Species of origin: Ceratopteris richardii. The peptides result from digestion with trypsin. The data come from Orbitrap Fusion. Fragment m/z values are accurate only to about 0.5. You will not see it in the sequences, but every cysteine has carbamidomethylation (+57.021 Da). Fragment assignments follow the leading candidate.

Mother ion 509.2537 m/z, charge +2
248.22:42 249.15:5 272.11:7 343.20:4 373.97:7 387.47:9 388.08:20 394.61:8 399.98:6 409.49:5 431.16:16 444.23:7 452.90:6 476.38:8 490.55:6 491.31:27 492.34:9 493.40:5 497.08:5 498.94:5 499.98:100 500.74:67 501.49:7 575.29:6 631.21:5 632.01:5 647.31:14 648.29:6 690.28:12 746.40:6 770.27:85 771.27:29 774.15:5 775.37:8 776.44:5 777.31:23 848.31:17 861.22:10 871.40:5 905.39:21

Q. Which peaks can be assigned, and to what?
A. y2 +TK 248.22 | y5 +HFD 647.31 | y6 +V 746.40 | y7 +D 861.22 | y7++ 431.16 | b3 +GVD 272.11 | b7 770.27 | b8 +T 871.40 | a4 343.20 | precursor-H2O++ 499.98 | y5 iso1 648.29 | b7 iso1 771.27

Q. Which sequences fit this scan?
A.
1) GVDVHFDTK (confidence 0.98)

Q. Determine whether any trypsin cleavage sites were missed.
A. No site was missed.

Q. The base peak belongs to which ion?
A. m/z: 499.98 | Ion: precursor-H2O++ | Description: the whole peptide after loss of water

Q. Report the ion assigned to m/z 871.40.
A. The signal at m/z 871.40 is annotated b8: the first 8 residues (GVDVHFDT), charge 1+.

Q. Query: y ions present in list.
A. y2, y5, y6 and y7.